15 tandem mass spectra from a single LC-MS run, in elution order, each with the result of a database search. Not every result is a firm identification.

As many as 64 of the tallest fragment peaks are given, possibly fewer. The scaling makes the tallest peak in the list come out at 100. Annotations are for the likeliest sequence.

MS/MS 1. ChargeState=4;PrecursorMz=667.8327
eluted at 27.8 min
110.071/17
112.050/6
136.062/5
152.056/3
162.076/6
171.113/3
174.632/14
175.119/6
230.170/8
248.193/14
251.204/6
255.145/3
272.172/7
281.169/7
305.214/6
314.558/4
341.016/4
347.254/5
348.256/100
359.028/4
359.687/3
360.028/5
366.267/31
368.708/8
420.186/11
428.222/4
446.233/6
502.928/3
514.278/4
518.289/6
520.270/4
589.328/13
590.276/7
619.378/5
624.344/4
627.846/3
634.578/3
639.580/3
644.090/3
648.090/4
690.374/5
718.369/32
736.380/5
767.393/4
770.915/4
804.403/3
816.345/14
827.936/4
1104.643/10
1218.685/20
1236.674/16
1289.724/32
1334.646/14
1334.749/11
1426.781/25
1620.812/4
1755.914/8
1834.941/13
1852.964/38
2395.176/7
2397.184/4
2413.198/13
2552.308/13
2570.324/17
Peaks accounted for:
* 1852.96 = y14
* 718.37 = b5-98
* 1289.72 = y9
* 1426.78 = y10
* 1218.69 = y8
* 110.07 = immonium H
* 816.35 = b5
* 589.33 = b4-98
* 1834.94 = y14-18
* 1104.64 = y7
* 1755.91 = y13
* 272.17 = y2
* 518.29 = b3-98
* 305.21 = whole tag
* 175.12 = y1
* 514.28 = y11^3
* 827.94 = y12^2
* 770.92 = y11^2
* 255.15 = y2-17
Interpretation: (tmtpro)-SGS(ph)AEPTNNHANGTQNK(tmtpro)PR (low); (tmtpro)-S(ph)GSAEPTNNHANGTQNK(tmtpro)PR (low)

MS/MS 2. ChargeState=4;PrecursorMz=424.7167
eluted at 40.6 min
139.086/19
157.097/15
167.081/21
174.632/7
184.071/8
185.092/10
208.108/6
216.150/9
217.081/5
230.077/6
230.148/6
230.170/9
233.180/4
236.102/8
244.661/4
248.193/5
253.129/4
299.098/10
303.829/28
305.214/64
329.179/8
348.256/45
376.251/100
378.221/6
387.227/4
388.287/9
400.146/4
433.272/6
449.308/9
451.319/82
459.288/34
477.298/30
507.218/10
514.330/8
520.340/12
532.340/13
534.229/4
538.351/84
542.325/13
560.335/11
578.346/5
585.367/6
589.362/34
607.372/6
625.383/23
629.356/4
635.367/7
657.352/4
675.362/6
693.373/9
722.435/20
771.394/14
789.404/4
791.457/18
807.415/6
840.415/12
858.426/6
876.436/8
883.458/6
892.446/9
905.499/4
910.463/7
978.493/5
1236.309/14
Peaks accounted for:
* 376.25 = b1
* 538.35 = y2
* 451.32 = y1
* 305.21 = whole tag
* 348.26 = a1
* 459.29 = b2-18
* 477.30 = b2
* 625.38 = y3
* 167.08 = PS-18 internal
* 722.44 = y4
* 791.46 = y5-98
* 157.10 = PS-28 internal
* 520.34 = y2-18
* 560.34 = b3-18
* 185.09 = PS internal
* 449.31 = a2
* 693.37 = b4
* 876.44 = b6-98
* 807.42 = b5
* 675.36 = b4-18
* 607.37 = y3-18
* 230.08 = DN internal
* 578.35 = b3
* 217.08 = TD internal
* 789.40 = b5-18
* 905.50 = y6-98
Interpretation: (tmtpro)-ATTDNS(ph)PSSK(tmtpro) (high)

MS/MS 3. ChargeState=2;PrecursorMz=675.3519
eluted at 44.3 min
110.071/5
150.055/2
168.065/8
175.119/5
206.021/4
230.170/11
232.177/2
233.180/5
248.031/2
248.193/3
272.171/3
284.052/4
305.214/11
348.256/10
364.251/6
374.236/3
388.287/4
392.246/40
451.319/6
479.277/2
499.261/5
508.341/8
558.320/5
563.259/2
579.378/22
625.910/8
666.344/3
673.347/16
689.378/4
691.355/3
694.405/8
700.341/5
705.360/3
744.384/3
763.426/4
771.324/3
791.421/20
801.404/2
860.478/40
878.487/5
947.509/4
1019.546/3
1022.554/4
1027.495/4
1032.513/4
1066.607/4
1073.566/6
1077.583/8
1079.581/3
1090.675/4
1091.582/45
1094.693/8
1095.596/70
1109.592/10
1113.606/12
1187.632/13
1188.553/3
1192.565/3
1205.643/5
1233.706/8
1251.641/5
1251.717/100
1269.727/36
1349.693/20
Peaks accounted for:
* 392.25 = b1
* 860.48 = y6-98
* 579.38 = y3
* 1349.69 = precursor
* 673.35 = b4-98
* 305.21 = whole tag
* 508.34 = y2
* 694.41 = y4
* 364.25 = a1
* 451.32 = y1
* 558.32 = b3-98
* 763.43 = y5-98
* 771.32 = b4
* 666.34 = precursor-18^2
* 744.38 = b5-98
* 801.40 = b6-98
Interpretation: (tmtpro)-SPS(ph)DAGK(tmtpro) (high)

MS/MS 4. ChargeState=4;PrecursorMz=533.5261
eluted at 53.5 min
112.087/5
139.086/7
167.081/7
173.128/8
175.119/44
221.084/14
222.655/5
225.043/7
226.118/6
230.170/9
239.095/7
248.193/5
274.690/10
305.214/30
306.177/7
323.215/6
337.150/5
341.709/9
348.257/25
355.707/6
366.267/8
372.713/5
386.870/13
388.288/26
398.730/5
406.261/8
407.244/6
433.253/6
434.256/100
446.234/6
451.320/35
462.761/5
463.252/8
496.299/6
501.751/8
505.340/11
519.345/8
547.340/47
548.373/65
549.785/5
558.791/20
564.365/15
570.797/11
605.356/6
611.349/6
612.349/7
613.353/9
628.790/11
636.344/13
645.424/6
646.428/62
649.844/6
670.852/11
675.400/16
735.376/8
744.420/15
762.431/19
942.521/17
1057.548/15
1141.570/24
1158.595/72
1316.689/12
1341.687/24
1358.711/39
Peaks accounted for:
* 434.26 = b1
* 1158.60 = y10-98
* 547.34 = b2
* 175.12 = y1
* 1358.71 = y12-98
* 305.21 = whole tag
* 762.43 = b4
* 942.52 = y8-98
* 675.40 = b3
* 744.42 = b4-18
* 1057.55 = y9-98
* 636.34 = y11-98^2
* 628.79 = y10^2
* 406.26 = a1
* 519.35 = a2
* 407.24 = y7-98^2
* 112.09 = immonium R-17
* 222.66 = y3^2
Interpretation: (tmtpro)-EIQSITDESRGS(ph)IRR (low); (tmtpro)-EIQSITDES(ph)RGSIRR (low)

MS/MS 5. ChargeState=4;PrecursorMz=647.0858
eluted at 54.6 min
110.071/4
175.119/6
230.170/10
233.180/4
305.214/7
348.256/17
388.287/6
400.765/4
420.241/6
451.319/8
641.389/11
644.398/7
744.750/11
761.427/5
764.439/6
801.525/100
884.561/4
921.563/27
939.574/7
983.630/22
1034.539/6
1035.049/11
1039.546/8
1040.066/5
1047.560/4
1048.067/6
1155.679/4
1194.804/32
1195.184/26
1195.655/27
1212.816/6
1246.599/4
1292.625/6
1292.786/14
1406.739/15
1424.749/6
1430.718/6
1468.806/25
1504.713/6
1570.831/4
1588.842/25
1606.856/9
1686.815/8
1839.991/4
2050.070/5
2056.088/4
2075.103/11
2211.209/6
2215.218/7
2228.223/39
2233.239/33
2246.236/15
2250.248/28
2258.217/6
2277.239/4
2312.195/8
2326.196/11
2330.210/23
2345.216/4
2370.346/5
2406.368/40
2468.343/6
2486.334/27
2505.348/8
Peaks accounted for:
* 801.53 = y4
* 921.56 = b3-98
* 1468.81 = y11-98
* 983.63 = y6-98
* 1406.74 = b8-98
* 1035.05 = y13-98^2 13C
* 1686.82 = b10-98
* 305.21 = whole tag
* 420.24 = b1
* 175.12 = y1
* 1504.71 = b8
* 1034.54 = y13-98^2
* 884.56 = y5-98
* 1155.68 = y8-98
Interpretation: (tmtpro)-DK(tmtpro)S(ph)PSEGDVT(ph)PPK(tmtpro)R (fairly high); (tmtpro)-DK(tmtpro)SPS(ph)EGDVT(ph)PPK(tmtpro)R (very low)

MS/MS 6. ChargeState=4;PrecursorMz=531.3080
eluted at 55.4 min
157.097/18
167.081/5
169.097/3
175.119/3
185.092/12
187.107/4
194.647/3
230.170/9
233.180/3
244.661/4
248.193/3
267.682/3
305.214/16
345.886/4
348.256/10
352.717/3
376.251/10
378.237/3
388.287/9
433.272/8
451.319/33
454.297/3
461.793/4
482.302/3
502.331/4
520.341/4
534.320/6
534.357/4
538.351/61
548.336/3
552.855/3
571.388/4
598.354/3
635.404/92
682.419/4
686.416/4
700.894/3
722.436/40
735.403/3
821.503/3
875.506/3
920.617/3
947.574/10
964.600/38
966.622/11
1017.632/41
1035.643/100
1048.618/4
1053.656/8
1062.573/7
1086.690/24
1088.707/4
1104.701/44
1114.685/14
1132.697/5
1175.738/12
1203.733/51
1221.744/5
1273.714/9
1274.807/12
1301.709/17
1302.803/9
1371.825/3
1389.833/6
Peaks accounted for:
* 1035.64 = b5-98
* 635.40 = y3
* 538.35 = y2
* 1203.73 = b7-98
* 722.44 = y4
* 451.32 = y1
* 157.10 = SP-28 internal
* 1301.71 = b7
* 305.21 = whole tag
* 185.09 = SP internal
* 966.62 = b4
* 348.26 = a1
* 376.25 = b1
* 1302.80 = b8-98
* 1273.71 = a7
* 433.27 = b2
* 1389.83 = b9-98
* 534.32 = b3
* 1132.70 = b6-98
* 167.08 = SP-18 internal
* 520.34 = y2-18
* 534.36 = TK(tmtpro) internal
* 187.11 = VS internal
* 352.72 = y4-18^2
* 875.51 = y6-17
* 821.50 = y5
* 169.10 = PA internal
* 700.89 = b8^2
* 735.40 = b9-18^2
Interpretation: (tmtpro)-AGTK(tmtpro)S(ph)PAVSPSK(tmtpro) (high)

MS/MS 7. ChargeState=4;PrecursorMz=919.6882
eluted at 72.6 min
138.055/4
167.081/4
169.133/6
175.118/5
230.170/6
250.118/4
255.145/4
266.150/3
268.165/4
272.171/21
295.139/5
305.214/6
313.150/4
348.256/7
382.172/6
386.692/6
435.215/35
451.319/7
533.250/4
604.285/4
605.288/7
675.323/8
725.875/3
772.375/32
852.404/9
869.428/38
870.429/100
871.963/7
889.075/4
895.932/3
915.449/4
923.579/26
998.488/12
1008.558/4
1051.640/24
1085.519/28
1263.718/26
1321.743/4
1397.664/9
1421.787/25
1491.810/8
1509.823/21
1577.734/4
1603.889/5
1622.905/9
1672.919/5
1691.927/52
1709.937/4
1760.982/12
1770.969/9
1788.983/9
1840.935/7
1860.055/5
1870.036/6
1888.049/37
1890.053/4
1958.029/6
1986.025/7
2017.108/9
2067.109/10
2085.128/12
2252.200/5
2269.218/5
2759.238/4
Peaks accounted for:
* 869.43 = y8
* 435.22 = y8^2
* 772.38 = y7
* 923.58 = b3
* 1263.72 = b6
* 1421.79 = b8
* 1051.64 = b4
* 272.17 = y2
* 852.40 = y8-17
* 675.32 = y6
* 348.26 = a1
* 386.69 = y7^2
* 305.21 = whole tag
* 295.14 = PSQ-18 internal
* 1603.89 = b10-18
* 175.12 = y1
* 604.29 = y5
* 313.15 = PSQ internal
* 533.25 = y4
* 255.15 = y2-17
* 266.15 = PPA internal
Interpretation: (tmtpro)-AK(tmtpro)DQPDGTSLS(ph)PVQS(ph)PSQSQPPAAC(cam)TPR (very low); (tmtpro)-AK(tmtpro)DQPDGTSLSPVQS(ph)PSQS(ph)QPPAAC(cam)TPR (very low); (tmtpro)-AK(tmtpro)DQPDGTSLS(ph)PVQSPSQS(ph)QPPAAC(cam)TPR (very low); (tmtpro)-AK(tmtpro)DQPDGTS(ph)LSPVQS(ph)PSQSQPPAAC(cam)TPR (very low)

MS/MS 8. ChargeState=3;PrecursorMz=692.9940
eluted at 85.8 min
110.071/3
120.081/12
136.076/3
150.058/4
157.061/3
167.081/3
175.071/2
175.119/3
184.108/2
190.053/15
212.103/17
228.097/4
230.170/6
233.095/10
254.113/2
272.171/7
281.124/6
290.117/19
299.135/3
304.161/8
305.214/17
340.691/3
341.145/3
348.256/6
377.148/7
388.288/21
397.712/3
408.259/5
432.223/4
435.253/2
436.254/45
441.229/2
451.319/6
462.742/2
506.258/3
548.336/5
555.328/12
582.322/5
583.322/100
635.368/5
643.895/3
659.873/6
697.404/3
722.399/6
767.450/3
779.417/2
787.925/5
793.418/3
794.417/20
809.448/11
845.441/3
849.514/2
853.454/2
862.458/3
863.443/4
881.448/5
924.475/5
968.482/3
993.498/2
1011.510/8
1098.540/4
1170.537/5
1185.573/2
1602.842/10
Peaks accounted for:
* 583.32 = b2
* 436.25 = b1
* 794.42 = b4
* 290.12 = y3-98
* 212.10 = PN internal
* 305.21 = whole tag
* 120.08 = immonium F
* 555.33 = a2
* 809.45 = y5-98
* 233.10 = y2-98
* 1602.84 = b9
* 1011.51 = y7-98
* 377.15 = y4-98
* 281.12 = PNS-18 internal
* 722.40 = SSDK(tmtpro) internal
* 408.26 = a1
* 924.48 = y6-98
* 548.34 = DK(tmtpro) internal
* 881.45 = b5
* 635.37 = SDK(tmtpro) internal
* 1170.54 = b8
* 150.06 = y1
* 863.44 = b5-18
* 1098.54 = y8-98
* 157.06 = SS-18 internal
* 299.14 = PNS internal
* 845.44 = b10^2
* 968.48 = b6
* 506.26 = y7-98^2
* 793.42 = b9-17^2
* 1185.57 = y9-98
* 184.11 = PN-28 internal
* 853.45 = a5
* 175.07 = SS internal
* 462.74 = y6-98^2
Interpretation: (tmtpro)-MFPNSSSDK(tmtpro)SGT(ph)M (fairly high)

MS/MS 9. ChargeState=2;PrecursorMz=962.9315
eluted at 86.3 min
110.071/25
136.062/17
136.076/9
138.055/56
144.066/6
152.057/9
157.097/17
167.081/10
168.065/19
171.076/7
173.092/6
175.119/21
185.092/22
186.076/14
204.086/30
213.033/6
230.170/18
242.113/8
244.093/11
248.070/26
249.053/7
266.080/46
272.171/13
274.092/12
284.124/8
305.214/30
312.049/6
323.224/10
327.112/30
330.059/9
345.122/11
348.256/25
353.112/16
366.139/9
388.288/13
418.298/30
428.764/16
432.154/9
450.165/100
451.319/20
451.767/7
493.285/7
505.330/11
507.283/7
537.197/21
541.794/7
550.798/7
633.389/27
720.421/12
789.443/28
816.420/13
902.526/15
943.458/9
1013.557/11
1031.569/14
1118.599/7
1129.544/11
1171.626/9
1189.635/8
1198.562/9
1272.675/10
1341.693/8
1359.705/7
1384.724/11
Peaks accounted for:
* 450.17 = y4
* 266.08 = y2
* 305.21 = whole tag
* 327.11 = PSC(cam)-18 internal
* 418.30 = b1
* 789.44 = b5-98
* 633.39 = b3
* 248.07 = y2-18
* 537.20 = y5
* 353.11 = y3
* 902.53 = b6-98
* 1031.57 = b7-98
* 720.42 = b4
* 1129.54 = b7
* 345.12 = PSC(cam) internal
* 505.33 = b2
* 432.15 = y4-18
* 1198.56 = b8-18
* 1189.64 = b9-98
* 1118.60 = b8-98
Interpretation: (tmtpro)-LSQSS(ph)LESATSPSC(cam)S (fairly high)

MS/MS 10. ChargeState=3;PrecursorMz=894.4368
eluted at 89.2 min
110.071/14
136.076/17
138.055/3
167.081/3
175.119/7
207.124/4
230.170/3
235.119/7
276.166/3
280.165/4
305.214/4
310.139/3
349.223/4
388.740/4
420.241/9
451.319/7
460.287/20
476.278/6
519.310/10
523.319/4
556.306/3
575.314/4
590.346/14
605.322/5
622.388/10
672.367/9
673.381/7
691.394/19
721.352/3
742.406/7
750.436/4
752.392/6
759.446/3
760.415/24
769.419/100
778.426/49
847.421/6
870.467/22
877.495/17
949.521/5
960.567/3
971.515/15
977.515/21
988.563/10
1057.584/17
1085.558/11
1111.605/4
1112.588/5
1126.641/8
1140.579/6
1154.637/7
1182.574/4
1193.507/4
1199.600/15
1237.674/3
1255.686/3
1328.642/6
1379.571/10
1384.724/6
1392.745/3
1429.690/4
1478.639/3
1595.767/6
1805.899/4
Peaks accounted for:
* 769.42 = y7
* 778.43 = b5
* 760.42 = b5-18
* 870.47 = y8
* 460.29 = y4
* 691.39 = b4
* 1057.58 = b8-98
* 971.52 = y9
* 1199.60 = y11
* 590.35 = b3
* 1085.56 = y10
* 519.31 = b2
* 988.56 = b7
* 672.37 = y6
* 420.24 = b1
* 673.38 = b4-18
* 175.12 = y1
* 1154.64 = b9-98
* 1384.72 = b11-98
* 1328.64 = y12
* 752.39 = y7-17
* 1595.77 = y15-98
* 1182.57 = y11-17
* 305.21 = whole tag
* 1805.90 = y17-98
* 1429.69 = y13
* 575.31 = y5
* 1255.69 = b10-98
* 310.14 = PPD internal
* 276.17 = y2
* 960.57 = a7
Interpretation: (tmtpro)-DVATSPIS(ph)PTENNTTPPDALTR (high)

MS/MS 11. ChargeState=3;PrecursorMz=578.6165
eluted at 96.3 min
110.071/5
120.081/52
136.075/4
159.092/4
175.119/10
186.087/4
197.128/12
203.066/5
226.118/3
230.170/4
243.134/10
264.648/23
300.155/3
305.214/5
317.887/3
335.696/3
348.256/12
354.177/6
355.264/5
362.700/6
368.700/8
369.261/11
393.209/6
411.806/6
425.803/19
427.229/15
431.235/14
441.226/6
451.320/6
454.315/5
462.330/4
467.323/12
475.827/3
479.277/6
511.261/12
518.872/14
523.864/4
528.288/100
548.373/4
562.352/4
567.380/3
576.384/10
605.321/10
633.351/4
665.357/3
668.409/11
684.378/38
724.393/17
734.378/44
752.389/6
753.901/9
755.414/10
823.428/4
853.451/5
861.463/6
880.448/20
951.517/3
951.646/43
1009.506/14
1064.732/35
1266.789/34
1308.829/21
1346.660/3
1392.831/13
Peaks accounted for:
* 528.29 = y5
* 120.08 = immonium F
* 734.38 = b4-98
* 684.38 = y7
* 264.65 = y5^2
* 1009.51 = b7-98
* 431.24 = y4
* 511.26 = y5-17
* 197.13 = VP internal
* 175.12 = y1
* 755.41 = y8
* 479.28 = b2
* 354.18 = PGAQ internal
* 305.21 = whole tag
* 159.09 = immonium W
* 665.36 = b3
* 226.12 = PGA internal
Interpretation: (tmtpro)-SSWS(ph)FAGVPGAQR (high)

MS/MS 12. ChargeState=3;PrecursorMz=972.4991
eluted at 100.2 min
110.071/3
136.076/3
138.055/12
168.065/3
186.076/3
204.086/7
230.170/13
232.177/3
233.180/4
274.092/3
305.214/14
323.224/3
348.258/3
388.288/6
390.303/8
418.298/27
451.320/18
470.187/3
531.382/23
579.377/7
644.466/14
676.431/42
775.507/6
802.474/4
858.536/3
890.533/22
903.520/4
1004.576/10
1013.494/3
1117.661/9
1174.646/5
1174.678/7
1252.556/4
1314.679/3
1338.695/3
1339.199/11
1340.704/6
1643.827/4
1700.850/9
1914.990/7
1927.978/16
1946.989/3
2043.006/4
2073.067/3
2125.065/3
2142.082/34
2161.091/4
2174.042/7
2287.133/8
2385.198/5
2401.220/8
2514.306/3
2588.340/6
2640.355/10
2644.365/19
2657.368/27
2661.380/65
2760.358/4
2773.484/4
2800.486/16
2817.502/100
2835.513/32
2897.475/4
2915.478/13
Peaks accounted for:
* 676.43 = y3
* 2142.08 = b17-98
* 418.30 = b1
* 531.38 = b2
* 890.53 = b5
* 451.32 = y1
* 1927.98 = y15-98
* 644.47 = b3
* 305.21 = whole tag
* 2915.48 = precursor
* 1004.58 = b6
* 1700.85 = y13-98
* 1117.66 = b7
* 2287.13 = y18-98
* 390.30 = a1
* 579.38 = y2
* 1174.68 = b8
* 2174.04 = y17-98
* 1914.99 = b14
* 775.51 = b4
* 1174.65 = y8-98
* 1643.83 = y12-98
* 802.47 = y5-98
* 903.52 = y6-98
* 2043.01 = y16-98
* 2073.07 = b16
* 470.19 = PEQD internal
Interpretation: (tmtpro)-LIIMDNLGPEQDRDTGS(ph)PQK(tmtpro) (high)

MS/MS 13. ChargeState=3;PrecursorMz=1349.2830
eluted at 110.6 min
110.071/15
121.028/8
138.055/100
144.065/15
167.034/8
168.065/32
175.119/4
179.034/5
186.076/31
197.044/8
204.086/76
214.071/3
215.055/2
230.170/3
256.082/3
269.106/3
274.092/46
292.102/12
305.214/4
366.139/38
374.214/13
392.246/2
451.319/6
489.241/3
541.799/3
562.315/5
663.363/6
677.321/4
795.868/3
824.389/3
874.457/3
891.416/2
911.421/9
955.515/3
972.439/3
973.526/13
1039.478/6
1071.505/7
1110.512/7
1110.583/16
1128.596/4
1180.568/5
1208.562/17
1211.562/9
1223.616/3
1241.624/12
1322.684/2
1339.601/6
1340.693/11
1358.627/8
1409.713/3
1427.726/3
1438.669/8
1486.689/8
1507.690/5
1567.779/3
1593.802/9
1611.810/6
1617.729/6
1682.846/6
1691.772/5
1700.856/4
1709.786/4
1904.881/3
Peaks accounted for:
* 1208.56 = b8
* 1110.58 = b8-98
* 110.07 = immonium H
* 374.21 = y4
* 973.53 = b7-98
* 1241.62 = b9-98
* 1340.69 = b10-98
* 1211.56 = y12
* 911.42 = y9
* 1358.63 = y13
* 1438.67 = b10
* 1486.69 = y14
* 1110.51 = y11
* 1071.51 = b7
* 663.36 = b4-98
* 1617.73 = y15
* 1039.48 = y10
* 1339.60 = b9
* 562.32 = b3-18
* 1180.57 = a8
* 1507.69 = b11-18
* 1709.79 = b13-18
* 677.32 = y7
* 305.21 = whole tag
* 175.12 = y1
* 1700.86 = b14-98
* 1427.73 = b11-98
* 1904.88 = y18
* 824.39 = y8
* 874.46 = b6-98
* 972.44 = b6
* 489.24 = y5
* 891.42 = b14-17^2
* 392.25 = b1
Interpretation: (tmtpro)-STST(ph)PNVHMVSTTAPMDSSLMQFTAQSFSTDAAGR (low); (tmtpro)-STS(ph)TPNVHMVSTTAPMDSSLMQFTAQSFSTDAAGR (low); (tmtpro)-ST(ph)STPNVHMVSTTAPMDSSLMQFTAQSFSTDAAGR (very low)

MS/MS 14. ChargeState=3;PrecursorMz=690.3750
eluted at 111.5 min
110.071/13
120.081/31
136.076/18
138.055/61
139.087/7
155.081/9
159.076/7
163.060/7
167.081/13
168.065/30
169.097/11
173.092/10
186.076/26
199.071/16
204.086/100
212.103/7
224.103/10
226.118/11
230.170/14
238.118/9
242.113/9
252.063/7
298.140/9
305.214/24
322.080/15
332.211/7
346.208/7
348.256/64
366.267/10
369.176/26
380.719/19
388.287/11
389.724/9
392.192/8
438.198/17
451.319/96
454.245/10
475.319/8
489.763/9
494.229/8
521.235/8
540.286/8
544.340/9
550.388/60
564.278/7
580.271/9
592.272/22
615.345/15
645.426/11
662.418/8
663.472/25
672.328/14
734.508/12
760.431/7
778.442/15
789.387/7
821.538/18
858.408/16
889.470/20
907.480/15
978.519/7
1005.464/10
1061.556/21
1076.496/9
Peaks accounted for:
* 451.32 = y1
* 550.39 = y2
* 120.08 = immonium F
* 663.47 = y3
* 305.21 = whole tag
* 821.54 = y5
* 858.41 = b5-18
* 907.48 = b6-98
* 778.44 = b5-98
* 734.51 = y4
* 1005.46 = b6
* 544.34 = b3-98
* 1076.50 = b7
* 475.32 = b2
* 789.39 = b4
* 978.52 = b7-98
Interpretation: (tmtpro)-GLS(ph)FSEATASALVK(tmtpro) (high)

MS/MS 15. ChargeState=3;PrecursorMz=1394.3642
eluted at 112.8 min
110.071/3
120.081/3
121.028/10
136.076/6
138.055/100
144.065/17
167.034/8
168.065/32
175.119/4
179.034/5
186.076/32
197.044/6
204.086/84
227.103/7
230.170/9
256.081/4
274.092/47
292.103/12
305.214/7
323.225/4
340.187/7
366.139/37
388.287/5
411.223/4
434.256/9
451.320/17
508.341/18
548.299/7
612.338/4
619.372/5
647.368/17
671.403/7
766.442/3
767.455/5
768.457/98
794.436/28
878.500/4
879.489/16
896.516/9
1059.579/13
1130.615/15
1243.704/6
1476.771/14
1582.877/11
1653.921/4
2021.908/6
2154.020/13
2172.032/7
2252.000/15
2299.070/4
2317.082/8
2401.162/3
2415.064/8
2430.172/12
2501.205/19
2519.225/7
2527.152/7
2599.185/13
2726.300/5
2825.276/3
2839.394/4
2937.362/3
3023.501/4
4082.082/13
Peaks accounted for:
* 768.46 = y4
* 794.44 = b4
* 2501.21 = b20-98
* 508.34 = y2
* 451.32 = y1
* 647.37 = b3
* 879.49 = y5-17
* 1130.62 = y7
* 2252.00 = b17
* 1476.77 = b11-98
* 2599.19 = b20
* 2154.02 = b17-98
* 1059.58 = y6
* 2430.17 = b19-98
* 1582.88 = y11
* 434.26 = b1
* 896.52 = y5
* 2317.08 = b18-98
* 2415.06 = b18
* 305.21 = whole tag
* 548.30 = b2
* 340.19 = PEI internal
* 227.10 = PE internal
* 671.40 = y3
* 1243.70 = y8
* 136.08 = immonium Y
* 2021.91 = b15-18
* 619.37 = a3
* 1653.92 = y12
* 411.22 = IAPE internal
* 120.08 = immonium F
* 2825.28 = b22
* 766.44 = a4
Interpretation: (tmtpro)-ENVFPGS(ph)TTRTFC(cam)GTPDYIAPEIIAYQPYGK(tmtpro) (very low); (tmtpro)-ENVFPGSTTRTFC(cam)GT(ph)PDYIAPEIIAYQPYGK(tmtpro) (very low); (tmtpro)-ENVFPGSTTRT(ph)FC(cam)GTPDYIAPEIIAYQPYGK(tmtpro) (very low); (tmtpro)-ENVFPGST(ph)TRTFC(cam)GTPDYIAPEIIAYQPYGK(tmtpro) (very low)

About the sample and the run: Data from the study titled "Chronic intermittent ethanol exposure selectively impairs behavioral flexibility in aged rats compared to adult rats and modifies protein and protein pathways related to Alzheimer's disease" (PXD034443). The sample was sourced from Rattus norvegicus. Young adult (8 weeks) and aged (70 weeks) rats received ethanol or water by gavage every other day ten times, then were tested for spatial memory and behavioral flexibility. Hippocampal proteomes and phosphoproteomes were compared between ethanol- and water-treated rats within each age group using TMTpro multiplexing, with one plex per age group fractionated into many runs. Experimental condition: material: hippocampus; time: aged (70 weeks old at start); extract: phosphopeptide enrichment; tmt mix: ethanol gavage and water gavage rats; fraction: 5. Digest: trypsin. Instrument of acquisition: Q Exactive HF.